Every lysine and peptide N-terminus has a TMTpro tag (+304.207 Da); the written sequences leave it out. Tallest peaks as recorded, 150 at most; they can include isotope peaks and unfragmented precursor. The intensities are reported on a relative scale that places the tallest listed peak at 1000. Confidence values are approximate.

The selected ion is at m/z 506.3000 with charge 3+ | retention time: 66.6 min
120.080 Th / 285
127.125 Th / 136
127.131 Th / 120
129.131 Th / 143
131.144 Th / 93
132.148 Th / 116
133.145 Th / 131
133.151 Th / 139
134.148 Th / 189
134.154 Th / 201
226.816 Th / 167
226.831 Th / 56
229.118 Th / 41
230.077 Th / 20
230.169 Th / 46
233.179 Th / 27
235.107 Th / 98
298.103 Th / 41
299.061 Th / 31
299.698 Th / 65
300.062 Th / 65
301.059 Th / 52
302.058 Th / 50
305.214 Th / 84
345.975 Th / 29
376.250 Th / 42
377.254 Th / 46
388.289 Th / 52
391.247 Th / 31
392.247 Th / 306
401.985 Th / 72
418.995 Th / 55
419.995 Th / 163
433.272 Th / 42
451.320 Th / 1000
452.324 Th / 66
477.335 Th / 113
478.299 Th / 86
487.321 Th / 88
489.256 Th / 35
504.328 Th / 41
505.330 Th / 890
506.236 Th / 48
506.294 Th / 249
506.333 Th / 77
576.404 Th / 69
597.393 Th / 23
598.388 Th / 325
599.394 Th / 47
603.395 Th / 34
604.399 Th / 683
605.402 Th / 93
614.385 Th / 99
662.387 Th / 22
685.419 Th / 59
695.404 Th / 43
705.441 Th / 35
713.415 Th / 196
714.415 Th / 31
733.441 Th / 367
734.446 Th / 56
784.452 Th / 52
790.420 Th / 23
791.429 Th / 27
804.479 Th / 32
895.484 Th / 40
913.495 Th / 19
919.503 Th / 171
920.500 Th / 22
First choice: SIVEAN(+0.98)FK
Confidence: secure, 99%
Alternative assignments: none in contention
Molecular formula: C57[13C]14H115N11[15N]4O20
Calculated mass: 1515.8794 Da
Precursor error: -0.8 ppm
Intensity explained: 66%
Bonds covered: 6 of 7
Fragment assignments: 451.32 = y1, 598.39 = y2, 299.70 = y2^2, 713.42 = y3, 784.45 = y4, 913.50 = y5, 392.25 = b1, 604.40 = b3, 733.44 = b4, 804.48 = b5, 919.50 = b6, 695.40 = y3-18, 895.48 = y5-18, 487.32 = b2-18, 477.34 = a2, 576.40 = a3, 229.12 = int VE, 120.08 = imm. F, 305.21 = intact tag, 127.13 = reporter ion, 127.13 = reporter ion, 129.13 = reporter ion, 131.14 = reporter ion, 132.15 = reporter ion, 133.15 = reporter ion, 133.15 = reporter ion, 134.15 = reporter ion, 134.15 = reporter ion, 452.32 = y1 iso1, 599.39 = y2 iso1, 605.40 = b3 iso1, 714.42 = y3 iso1, 734.45 = b4 iso1, 920.50 = b6 iso1

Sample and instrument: Digestion: trypsin. Spectrometer: Orbitrap Fusion Lumos.